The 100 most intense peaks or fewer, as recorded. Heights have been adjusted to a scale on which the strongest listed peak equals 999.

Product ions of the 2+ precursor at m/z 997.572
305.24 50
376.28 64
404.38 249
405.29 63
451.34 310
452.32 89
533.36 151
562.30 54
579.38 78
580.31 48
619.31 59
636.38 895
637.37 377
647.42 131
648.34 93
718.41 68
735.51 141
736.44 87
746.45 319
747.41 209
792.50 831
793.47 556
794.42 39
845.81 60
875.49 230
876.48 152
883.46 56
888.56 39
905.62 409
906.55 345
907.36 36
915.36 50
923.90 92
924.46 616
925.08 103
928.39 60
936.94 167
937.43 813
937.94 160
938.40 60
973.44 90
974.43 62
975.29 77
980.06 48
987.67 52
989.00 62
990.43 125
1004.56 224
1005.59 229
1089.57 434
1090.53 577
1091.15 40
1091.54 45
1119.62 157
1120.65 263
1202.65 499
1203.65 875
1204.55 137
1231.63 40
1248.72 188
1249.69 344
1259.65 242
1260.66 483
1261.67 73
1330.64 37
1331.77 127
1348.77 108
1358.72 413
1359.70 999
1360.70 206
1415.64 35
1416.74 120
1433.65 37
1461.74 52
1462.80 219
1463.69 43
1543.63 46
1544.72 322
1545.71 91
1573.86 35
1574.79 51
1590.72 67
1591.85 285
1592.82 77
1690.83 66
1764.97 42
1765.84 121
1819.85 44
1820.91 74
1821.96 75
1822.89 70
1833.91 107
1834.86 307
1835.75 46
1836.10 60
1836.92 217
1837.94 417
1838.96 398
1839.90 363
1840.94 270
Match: [+304.2071]-VENVEDVLGVGQK[+304.2071]
Est. probability: 99%
Formula: C75[13C]14H150N18[15N]4O28; Organism: Streptomyces formicae; Precursor neutral mass: 1993.129 Da; Residues the ladder does not order: none
Ions assigned:
  376.28 a1
  404.38 b1
  405.29 b1 iso1
  451.34 y1
  452.32 y1 iso1
  533.36 b2
  562.30 y2-NH3
  579.38 y2
  636.38 y3
  637.37 y3 iso1
  647.42 b3
  735.51 y4
  736.44 y4 iso1
  746.45 b4
  792.50 y5
  875.49 b5
  876.48 b5 iso1
  888.56 y6-NH3
  905.62 y6
  973.44 b6-NH3
  974.43 b6-NH3 iso1
  987.67 y7-NH3
  990.43 b6
  1004.56 y7
  1089.57 b7
  1119.62 y8
  1202.65 b8
  1248.72 y9
  1259.65 b9
  1358.72 b10
  1415.64 b11
  1461.74 y11
  1573.86 y12-NH3
  1590.72 y12

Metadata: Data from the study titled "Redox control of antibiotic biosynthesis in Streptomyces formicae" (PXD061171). Sample: Streptomyces formicae. Recorded for this sample: material: whole-cell biomass; medium: SFM agar; time: 5 days growth. Digestion was done with trypsin. The measurements used Orbitrap Eclipse as the mass spectrometer and CID for fragmentation. MS2 resolution: low (0.5 m/z tolerance).